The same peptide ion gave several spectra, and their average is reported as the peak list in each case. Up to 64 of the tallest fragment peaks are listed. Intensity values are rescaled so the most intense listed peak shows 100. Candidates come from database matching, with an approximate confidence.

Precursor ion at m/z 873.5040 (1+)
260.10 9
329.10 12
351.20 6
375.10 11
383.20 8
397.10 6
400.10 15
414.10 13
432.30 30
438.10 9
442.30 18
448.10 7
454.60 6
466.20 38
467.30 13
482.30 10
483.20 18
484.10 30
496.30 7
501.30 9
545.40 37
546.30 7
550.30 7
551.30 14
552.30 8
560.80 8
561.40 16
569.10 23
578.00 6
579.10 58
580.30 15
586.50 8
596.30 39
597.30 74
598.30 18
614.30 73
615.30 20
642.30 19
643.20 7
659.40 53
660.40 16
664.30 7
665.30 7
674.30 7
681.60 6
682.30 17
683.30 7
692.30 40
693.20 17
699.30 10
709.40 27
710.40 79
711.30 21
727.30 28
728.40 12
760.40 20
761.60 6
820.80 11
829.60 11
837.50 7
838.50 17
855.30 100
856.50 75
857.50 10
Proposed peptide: ITNLGDLK (confident, 99%)
Formula: C38H68N10O13
Matched intensity: 40%
Bond coverage: 5 of 7
Taxon: Escherichia coli
Order taken from the database: G5-D6, L7-K8
Fragment annotation: 432.30 (y4) | 545.40 (y5) | 659.40 (y6) | 760.40 (y7) | 442.30 (b4) | 614.30 (b6) | 596.30 (b6-H2O) | 597.30 (b6-NH3) | 709.40 (b7-H2O) | 710.40 (b7-NH3) | 546.30 (y5 iso1) | 598.30 (b6-NH3 iso1) | 615.30 (b6 iso1) | 660.40 (y6 iso1) | 711.30 (b7-NH3 iso1) | 761.60 (y7 iso1)

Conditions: Biological source: Escherichia coli. Ions fragmented via CID. Fragment tolerance: 0.5 m/z.